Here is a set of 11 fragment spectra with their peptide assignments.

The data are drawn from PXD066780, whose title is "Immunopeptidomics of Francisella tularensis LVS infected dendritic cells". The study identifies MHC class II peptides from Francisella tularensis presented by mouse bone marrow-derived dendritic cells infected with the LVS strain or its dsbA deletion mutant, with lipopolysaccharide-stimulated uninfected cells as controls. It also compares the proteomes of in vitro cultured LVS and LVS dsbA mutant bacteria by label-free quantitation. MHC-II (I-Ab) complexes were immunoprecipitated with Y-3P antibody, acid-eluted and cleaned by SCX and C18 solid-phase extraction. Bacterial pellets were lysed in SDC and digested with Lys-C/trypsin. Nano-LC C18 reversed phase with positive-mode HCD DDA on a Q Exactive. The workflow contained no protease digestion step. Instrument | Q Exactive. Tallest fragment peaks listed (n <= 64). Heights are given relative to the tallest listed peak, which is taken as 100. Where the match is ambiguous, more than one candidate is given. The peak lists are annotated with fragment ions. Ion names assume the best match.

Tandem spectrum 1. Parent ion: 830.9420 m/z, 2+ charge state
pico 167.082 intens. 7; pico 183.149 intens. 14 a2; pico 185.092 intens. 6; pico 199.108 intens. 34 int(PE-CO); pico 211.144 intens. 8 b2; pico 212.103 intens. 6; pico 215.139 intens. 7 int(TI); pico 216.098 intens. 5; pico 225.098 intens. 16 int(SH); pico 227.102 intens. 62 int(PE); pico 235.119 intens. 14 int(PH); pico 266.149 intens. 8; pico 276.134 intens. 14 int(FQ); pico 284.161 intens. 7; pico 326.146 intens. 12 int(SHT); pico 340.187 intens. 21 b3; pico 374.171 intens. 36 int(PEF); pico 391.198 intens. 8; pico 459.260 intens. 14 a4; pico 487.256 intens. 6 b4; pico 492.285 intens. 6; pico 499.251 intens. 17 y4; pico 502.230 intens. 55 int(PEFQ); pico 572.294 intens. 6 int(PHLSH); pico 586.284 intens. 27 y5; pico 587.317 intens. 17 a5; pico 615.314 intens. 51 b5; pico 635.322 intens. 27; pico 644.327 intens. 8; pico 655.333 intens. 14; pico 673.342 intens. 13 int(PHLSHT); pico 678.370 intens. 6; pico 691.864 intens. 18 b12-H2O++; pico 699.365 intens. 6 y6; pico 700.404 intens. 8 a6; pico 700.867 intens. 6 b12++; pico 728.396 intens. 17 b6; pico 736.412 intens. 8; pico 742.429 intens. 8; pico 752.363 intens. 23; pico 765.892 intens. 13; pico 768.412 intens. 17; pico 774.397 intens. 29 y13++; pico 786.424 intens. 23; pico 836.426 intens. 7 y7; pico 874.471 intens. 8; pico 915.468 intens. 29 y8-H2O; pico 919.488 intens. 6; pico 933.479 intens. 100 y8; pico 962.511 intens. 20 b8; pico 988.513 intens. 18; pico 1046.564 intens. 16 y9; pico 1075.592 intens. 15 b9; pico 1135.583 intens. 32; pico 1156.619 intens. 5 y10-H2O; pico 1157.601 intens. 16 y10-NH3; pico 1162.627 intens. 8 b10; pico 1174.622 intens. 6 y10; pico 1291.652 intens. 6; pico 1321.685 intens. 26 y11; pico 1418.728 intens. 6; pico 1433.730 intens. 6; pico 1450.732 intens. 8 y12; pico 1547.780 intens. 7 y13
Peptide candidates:
* IPEFQLPHLSHTIE, probability 99%
Precursor mass error: +4.4 ppm | Protein match: Apolipoprotein B-100 (Apob, E9Q414) | Organism: Mus musculus

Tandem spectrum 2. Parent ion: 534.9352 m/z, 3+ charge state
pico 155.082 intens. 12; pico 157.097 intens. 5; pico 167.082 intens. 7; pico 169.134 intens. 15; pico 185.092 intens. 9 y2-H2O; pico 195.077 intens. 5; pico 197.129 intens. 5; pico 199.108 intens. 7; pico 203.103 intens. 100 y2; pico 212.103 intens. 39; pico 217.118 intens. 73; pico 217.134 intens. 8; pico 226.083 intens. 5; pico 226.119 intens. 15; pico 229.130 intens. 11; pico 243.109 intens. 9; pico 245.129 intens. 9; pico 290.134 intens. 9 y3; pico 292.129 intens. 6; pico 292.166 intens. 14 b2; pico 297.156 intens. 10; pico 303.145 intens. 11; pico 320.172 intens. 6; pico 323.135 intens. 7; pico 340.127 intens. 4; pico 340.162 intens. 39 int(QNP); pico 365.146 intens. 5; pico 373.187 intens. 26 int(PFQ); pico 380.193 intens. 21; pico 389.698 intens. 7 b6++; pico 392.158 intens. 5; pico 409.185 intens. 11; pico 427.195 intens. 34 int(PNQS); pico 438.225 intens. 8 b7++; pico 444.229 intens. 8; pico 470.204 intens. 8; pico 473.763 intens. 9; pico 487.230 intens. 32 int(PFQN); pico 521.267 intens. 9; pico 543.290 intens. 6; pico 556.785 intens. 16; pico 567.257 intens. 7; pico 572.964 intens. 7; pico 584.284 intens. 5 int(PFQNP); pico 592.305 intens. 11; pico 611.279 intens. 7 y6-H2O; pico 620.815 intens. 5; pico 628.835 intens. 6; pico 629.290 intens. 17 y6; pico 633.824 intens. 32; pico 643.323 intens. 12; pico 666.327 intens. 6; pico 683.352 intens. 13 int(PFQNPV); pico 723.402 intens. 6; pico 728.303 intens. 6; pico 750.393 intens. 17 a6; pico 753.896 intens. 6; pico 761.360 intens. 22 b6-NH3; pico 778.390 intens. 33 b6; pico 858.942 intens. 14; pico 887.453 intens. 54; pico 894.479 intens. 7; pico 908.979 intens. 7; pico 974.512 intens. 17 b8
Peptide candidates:
* YKPFQNPVPNQSPS, probability 90%
Precursor mass error: -0.0 ppm | Protein match: Interleukin-4 receptor subunit alpha (Il4r, P16382) | Organism: Mus musculus

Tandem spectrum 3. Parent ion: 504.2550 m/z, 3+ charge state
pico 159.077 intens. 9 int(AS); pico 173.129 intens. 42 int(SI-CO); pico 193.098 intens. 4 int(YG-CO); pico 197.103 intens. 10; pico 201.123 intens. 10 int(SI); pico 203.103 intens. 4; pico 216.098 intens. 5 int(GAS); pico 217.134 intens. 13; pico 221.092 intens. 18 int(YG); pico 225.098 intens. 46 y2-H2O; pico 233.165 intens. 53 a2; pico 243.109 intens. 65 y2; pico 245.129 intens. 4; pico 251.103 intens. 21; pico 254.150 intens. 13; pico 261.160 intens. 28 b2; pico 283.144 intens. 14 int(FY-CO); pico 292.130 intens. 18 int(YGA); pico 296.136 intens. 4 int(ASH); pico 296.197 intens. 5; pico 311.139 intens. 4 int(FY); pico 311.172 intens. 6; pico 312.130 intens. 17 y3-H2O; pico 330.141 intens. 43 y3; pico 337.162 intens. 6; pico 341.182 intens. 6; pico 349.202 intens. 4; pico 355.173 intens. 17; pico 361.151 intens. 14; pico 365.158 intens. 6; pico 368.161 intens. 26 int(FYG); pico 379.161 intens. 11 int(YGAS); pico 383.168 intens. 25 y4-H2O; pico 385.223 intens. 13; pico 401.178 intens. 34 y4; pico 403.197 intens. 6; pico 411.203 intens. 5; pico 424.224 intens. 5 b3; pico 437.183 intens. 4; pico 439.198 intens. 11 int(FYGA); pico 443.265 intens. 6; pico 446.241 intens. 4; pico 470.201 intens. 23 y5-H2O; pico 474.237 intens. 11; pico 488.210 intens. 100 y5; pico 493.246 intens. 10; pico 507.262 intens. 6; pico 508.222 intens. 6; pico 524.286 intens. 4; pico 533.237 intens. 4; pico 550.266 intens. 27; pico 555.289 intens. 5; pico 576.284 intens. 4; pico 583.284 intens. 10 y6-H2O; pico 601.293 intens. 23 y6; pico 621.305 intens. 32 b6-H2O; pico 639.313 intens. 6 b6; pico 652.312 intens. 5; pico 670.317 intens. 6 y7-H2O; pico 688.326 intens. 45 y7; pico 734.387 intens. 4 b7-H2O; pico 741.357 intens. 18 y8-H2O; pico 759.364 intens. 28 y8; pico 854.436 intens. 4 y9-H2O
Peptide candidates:
* IFYGASIASLSASHS, probability 99%
Precursor mass error: -2.1 ppm

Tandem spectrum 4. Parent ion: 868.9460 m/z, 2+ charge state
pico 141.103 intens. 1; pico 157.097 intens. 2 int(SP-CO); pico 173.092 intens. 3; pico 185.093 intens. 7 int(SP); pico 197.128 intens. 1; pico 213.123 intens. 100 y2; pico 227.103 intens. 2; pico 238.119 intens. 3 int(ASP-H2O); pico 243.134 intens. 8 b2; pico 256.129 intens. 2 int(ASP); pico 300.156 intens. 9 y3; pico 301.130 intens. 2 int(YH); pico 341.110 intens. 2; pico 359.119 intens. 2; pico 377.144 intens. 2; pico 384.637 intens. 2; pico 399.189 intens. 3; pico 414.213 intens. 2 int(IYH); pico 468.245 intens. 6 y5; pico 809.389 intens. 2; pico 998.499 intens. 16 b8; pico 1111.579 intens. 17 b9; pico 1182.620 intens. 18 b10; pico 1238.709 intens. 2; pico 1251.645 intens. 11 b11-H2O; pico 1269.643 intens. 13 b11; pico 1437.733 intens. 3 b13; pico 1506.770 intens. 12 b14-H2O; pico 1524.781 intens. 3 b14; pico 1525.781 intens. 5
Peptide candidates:
* IEVDQIYHLASPASPP, probability 90%
Precursor mass error: -0.4 ppm | Protein match: UDP-glucuronic acid decarboxylase 1 (Uxs1, Q91XL3) | Organism: Mus musculus

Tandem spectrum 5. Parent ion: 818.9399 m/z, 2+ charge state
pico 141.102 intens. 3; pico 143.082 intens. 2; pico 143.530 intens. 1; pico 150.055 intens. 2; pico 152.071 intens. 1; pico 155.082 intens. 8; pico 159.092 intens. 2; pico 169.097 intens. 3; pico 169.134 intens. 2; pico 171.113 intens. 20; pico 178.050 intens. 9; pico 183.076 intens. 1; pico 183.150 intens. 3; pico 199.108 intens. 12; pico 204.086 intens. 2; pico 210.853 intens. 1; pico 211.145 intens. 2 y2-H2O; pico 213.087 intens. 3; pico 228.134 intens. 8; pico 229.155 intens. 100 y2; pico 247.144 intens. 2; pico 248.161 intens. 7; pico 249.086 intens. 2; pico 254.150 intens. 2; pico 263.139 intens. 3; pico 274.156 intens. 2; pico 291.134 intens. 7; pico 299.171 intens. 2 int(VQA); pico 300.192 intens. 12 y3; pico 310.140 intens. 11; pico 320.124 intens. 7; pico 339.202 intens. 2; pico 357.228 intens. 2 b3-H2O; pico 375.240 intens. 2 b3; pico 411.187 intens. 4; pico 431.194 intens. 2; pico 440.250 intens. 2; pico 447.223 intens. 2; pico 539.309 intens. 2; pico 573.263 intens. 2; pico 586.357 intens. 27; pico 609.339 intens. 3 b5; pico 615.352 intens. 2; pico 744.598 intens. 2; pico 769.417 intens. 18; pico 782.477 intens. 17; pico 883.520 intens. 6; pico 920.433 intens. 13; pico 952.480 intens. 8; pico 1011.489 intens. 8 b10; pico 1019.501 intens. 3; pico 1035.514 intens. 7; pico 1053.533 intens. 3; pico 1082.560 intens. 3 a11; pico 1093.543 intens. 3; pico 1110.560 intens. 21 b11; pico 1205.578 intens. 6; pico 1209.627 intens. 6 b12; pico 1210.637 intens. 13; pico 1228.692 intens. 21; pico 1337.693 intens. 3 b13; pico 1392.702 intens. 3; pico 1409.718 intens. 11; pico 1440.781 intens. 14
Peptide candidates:
* KFVYAGSNSGVVQAPL, probability 90%
Precursor mass error: +1.9 ppm | Protein match: Semaphorin-4D (Sema4d, O09126) | Organism: Mus musculus

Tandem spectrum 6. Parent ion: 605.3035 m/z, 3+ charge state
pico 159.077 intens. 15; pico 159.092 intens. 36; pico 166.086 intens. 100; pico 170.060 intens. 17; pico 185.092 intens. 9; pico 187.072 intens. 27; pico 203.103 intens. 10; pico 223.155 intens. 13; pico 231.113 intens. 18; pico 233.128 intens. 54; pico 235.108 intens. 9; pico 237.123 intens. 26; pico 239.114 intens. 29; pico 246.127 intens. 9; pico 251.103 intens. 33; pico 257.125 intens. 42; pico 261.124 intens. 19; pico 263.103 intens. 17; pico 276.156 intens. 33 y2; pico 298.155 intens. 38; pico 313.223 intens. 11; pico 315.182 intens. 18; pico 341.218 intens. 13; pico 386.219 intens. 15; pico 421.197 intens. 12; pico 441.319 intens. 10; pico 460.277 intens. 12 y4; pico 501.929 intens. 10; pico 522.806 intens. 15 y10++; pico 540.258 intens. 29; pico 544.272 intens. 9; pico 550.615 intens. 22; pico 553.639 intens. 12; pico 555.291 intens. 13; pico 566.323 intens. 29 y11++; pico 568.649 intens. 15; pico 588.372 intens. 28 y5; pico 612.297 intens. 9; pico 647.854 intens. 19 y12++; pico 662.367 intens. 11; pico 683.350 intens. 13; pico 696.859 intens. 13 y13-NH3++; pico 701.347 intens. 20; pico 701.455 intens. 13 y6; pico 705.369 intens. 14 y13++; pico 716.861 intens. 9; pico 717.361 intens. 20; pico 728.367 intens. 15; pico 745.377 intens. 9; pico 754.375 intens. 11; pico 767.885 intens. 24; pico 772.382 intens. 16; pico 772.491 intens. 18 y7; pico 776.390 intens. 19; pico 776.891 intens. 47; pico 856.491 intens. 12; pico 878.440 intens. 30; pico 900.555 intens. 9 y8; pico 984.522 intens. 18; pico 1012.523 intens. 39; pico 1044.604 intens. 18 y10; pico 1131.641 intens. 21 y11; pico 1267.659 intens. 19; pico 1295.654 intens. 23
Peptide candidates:
* AGEFDYSGSQAIKALKE, probability 99%
Precursor mass error: -0.4 ppm | Protein match: Multifunctional protein CAD (Cad, B2RQC6) | Organism: Mus musculus

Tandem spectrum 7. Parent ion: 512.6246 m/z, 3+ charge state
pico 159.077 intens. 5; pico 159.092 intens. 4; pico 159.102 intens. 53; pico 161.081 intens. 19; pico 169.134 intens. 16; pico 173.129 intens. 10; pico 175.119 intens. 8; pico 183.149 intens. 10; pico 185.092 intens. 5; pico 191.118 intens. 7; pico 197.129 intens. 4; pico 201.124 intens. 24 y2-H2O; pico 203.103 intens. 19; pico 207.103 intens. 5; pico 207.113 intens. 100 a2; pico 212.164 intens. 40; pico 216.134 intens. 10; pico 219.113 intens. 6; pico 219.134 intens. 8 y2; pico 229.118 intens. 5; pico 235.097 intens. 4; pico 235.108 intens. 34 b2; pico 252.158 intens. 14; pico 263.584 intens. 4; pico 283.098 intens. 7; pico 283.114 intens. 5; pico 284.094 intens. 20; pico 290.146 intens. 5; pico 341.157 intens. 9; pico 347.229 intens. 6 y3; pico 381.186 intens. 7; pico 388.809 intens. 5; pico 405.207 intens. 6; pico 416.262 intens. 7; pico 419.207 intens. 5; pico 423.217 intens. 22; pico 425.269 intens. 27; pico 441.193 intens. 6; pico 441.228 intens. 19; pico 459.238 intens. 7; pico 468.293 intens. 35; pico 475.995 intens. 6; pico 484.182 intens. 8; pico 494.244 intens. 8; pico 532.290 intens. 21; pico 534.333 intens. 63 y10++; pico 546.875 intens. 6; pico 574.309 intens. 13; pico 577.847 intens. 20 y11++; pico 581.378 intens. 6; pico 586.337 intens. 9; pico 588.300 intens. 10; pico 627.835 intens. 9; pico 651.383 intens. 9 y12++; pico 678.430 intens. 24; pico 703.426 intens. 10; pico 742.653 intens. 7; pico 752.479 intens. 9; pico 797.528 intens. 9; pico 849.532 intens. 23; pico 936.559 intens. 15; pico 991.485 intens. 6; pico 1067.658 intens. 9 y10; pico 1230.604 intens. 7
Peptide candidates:
* YAFSPPRGLLSKSL, probability 90%
Precursor mass error: +0.8 ppm | Protein match: Diacylglycerol lipase-beta (Daglb, Q91WC9) | Organism: Mus musculus

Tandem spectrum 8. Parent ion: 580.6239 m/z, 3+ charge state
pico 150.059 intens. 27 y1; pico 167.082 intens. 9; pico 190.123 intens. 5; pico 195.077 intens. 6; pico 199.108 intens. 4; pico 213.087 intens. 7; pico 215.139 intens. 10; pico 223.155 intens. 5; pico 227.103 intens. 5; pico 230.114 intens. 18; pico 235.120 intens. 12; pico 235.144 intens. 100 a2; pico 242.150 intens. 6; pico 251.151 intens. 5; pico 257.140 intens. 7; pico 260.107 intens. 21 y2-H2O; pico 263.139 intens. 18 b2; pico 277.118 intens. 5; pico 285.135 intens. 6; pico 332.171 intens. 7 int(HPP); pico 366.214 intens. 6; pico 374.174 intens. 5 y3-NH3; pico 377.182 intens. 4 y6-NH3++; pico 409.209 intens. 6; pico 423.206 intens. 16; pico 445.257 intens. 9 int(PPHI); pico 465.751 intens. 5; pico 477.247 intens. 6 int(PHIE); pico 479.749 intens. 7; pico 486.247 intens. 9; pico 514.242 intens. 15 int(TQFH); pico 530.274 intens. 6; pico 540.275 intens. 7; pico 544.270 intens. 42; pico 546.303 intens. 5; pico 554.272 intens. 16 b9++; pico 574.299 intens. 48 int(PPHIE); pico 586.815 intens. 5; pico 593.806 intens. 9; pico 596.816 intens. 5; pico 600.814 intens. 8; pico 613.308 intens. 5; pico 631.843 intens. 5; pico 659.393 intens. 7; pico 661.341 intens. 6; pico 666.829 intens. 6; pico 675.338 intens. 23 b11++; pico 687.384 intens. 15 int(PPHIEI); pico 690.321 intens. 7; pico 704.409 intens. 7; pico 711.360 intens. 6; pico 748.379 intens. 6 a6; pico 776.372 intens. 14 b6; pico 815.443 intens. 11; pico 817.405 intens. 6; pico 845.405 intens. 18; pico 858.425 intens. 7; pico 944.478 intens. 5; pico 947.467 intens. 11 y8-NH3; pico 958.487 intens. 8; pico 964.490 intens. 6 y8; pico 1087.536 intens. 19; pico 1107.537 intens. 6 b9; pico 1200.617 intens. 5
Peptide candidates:
* YVTQFHPPHIEIQM, probability 90%
Precursor mass error: -0.1 ppm | Protein match: Beta-2-microglobulin (B2m, P01887) | Organism: Mus musculus

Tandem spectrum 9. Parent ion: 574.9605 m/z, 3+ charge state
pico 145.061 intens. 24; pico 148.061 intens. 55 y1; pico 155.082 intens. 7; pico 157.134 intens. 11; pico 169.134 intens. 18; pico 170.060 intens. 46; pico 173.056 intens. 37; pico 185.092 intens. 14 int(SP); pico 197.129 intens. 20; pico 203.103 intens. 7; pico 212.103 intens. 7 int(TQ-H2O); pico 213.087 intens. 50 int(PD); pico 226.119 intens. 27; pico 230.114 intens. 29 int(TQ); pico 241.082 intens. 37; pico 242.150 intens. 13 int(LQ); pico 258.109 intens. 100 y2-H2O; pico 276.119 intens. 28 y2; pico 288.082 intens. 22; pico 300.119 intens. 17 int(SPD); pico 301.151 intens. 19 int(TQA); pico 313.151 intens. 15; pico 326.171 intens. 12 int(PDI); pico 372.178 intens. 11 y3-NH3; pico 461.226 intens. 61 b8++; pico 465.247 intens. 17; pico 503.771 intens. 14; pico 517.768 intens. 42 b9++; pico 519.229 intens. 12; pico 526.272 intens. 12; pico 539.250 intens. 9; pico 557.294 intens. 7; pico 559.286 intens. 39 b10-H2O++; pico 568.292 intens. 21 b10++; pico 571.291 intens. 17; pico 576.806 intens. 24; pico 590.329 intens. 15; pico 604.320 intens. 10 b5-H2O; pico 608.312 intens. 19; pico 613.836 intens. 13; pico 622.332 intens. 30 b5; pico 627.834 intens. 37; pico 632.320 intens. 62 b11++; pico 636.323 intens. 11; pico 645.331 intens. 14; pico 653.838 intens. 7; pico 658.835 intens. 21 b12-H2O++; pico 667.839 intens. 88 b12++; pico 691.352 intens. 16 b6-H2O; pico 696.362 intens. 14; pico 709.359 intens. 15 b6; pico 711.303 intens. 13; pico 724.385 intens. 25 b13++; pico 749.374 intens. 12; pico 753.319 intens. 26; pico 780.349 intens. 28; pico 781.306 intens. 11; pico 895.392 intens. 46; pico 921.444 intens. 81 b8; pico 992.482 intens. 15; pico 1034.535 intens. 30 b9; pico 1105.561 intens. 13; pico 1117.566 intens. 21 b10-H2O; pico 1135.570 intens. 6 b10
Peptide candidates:
* KRSYSSPDITQALQE, probability 99%
Precursor mass error: +0.7 ppm | Protein match: Ubiquitin carboxyl-terminal hydrolase 8 (Usp8, Q80U87) | Organism: Mus musculus

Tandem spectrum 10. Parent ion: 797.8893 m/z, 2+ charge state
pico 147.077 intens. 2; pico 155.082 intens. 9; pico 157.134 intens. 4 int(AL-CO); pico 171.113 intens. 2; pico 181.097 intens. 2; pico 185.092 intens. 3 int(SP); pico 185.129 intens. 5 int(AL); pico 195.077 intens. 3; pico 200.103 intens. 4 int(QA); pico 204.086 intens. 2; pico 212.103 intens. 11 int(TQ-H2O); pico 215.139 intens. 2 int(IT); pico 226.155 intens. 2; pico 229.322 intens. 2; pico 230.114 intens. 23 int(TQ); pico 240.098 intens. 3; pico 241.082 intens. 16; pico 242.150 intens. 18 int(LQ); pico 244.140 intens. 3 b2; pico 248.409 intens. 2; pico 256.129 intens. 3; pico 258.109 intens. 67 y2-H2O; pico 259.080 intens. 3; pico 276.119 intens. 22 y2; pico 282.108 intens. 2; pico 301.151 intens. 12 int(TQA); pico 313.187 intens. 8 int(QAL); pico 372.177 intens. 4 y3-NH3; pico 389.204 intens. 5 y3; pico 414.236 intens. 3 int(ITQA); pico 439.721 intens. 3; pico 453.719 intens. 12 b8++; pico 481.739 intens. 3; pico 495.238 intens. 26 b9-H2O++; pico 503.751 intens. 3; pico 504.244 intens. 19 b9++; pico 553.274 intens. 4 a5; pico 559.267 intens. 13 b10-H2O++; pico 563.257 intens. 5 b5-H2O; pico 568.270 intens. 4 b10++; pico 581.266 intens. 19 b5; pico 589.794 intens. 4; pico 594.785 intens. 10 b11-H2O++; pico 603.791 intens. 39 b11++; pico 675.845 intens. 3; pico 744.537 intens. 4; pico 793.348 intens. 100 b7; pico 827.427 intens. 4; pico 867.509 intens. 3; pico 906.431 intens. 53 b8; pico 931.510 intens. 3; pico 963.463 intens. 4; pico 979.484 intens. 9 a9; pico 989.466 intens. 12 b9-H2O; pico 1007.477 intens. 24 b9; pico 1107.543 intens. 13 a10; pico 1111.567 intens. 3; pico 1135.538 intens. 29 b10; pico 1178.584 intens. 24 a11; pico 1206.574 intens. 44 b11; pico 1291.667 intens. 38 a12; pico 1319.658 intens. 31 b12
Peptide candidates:
* RSYSSPDITQALQE, probability 99%
Precursor mass error: +0.4 ppm | Protein match: Ubiquitin carboxyl-terminal hydrolase 8 (Usp8, Q80U87) | Organism: Mus musculus

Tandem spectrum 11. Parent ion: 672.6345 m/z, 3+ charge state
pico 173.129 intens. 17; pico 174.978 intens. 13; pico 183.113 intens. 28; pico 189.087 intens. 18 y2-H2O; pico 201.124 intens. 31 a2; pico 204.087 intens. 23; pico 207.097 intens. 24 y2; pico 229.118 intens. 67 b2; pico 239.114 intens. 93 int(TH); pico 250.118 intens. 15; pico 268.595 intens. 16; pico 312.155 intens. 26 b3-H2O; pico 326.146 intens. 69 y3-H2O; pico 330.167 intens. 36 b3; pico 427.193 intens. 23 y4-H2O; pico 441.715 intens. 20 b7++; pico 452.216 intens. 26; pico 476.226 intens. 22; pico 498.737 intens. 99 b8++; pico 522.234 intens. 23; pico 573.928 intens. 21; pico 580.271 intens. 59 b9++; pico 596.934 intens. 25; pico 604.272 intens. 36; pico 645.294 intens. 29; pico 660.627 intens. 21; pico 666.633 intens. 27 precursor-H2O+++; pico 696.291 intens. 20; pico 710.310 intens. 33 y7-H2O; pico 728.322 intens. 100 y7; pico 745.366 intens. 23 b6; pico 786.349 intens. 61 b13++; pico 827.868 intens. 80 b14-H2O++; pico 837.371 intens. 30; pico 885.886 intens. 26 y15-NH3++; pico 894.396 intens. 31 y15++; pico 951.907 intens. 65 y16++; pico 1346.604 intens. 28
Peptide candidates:
* LDTVC(+57.02)RHNYEGPETHTS, probability 99%
Precursor mass error: +0.7 ppm